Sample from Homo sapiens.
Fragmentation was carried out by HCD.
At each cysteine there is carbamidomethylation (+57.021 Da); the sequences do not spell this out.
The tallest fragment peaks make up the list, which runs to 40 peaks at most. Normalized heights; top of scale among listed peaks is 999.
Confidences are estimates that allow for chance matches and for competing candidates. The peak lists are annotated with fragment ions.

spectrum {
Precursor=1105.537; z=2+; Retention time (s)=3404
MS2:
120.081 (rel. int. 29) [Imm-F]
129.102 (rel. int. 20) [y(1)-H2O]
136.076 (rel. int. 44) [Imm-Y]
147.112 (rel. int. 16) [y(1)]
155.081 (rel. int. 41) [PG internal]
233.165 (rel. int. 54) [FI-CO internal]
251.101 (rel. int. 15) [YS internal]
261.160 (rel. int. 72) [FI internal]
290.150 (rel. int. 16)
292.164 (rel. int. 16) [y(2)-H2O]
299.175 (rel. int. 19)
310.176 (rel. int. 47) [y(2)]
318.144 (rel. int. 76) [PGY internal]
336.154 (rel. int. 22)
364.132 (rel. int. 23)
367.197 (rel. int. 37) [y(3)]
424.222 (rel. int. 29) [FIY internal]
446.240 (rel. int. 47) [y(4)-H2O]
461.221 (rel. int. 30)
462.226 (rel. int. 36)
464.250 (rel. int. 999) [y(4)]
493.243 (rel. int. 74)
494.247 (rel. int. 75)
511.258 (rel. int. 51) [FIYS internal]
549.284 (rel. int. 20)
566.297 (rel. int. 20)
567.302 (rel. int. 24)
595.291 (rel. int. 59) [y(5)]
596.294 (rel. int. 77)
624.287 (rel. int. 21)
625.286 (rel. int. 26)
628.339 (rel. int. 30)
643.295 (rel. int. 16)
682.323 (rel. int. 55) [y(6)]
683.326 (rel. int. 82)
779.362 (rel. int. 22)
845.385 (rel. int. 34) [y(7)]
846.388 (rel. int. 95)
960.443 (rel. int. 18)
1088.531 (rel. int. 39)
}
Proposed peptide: [Acetyl]-HEGDPLESVVFIYSMPGYK
Probability: 90%
Chemical formula: C102H148N22O31S | Calculated mass: 2209.0402 Da | Intensity explained: 69% | Bond coverage: 7 of 18 | Measured neutral mass: 2209.059 Da